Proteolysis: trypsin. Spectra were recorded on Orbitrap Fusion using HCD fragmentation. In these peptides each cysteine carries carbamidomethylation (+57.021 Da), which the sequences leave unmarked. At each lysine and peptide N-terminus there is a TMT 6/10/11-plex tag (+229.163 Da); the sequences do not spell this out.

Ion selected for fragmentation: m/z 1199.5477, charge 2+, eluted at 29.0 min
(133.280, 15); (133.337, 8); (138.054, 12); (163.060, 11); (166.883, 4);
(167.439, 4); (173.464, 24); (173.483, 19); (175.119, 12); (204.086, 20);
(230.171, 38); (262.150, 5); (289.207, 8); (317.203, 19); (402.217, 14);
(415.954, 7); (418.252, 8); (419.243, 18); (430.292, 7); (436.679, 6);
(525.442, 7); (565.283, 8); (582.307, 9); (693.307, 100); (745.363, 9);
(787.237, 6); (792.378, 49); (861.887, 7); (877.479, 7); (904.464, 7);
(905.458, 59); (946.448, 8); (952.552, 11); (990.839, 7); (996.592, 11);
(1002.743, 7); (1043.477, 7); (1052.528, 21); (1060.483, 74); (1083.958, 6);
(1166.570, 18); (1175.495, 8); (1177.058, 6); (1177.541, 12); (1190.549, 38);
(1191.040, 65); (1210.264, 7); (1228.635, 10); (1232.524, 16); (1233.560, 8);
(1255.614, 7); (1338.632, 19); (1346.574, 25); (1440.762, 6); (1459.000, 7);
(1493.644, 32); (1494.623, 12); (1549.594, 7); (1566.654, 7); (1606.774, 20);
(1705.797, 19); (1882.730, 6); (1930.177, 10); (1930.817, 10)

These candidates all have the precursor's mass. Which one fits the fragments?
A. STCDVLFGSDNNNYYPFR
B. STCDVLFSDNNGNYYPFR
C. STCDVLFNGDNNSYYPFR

Choose C, STCDVLFNGDNNSYYPFR. How many b and y ions match? 13 for A, 13 for B and 18 for C.

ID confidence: 0.99
Fragment ions: y1 at 175.12, tag ion at 230.17, a1 at 289.21, b1 at 317.20, y3-NH3 at 402.22, b2 at 418.25, y3 at 419.24, y4-NH3 at 565.28, y4 at 582.31, b4 at 693.31, y5 at 745.36, b5 at 792.38, b6 at 905.46, y7 at 946.45, b7 at 1052.53, y8 at 1060.48, b8 at 1166.57, precursor-H2O^2 at 1190.55, precursor-NH3^2 at 1191.04, y10 at 1232.52, b10 at 1338.63, y11 at 1346.57, y12 at 1493.64, y14 at 1705.80